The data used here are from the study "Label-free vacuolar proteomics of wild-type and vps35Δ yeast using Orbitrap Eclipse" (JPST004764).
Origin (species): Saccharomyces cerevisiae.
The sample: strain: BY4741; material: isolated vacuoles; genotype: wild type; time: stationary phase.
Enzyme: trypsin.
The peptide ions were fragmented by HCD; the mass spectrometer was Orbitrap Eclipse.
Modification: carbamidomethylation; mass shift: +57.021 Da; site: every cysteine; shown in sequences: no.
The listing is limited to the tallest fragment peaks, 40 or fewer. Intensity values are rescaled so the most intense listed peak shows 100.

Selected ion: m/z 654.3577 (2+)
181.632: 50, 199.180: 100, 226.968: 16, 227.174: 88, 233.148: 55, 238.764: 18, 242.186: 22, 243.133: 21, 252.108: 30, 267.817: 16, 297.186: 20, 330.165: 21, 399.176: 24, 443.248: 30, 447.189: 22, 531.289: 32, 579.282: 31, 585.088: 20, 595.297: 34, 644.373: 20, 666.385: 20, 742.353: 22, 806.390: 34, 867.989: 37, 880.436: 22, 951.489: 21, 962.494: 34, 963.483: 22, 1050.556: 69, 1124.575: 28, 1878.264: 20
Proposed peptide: NHFPVPNVGITL
Match confidence: very high, 99%
Molecular formula: C61H94N16O16
Theoretical neutral mass: 1306.7034 Da
Error: -1.9 ppm
Intensity explained: 18%
Backbone bonds with an ion: 5 of 11
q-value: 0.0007
Protein: Vacuolar aminopeptidase 1 (APE1, P14904)
Protein's organism: Saccharomyces cerevisiae
Precursor neutral mass: 1306.701 Da
Order taken from the database: N1-H2, P4-V5, P6-N7, V8-I10, T11-L12
Peak assignments: y2+ at 233.148, b5+ at 595.297, b7+ at 806.390, b2+ at 252.108, b3+ at 399.176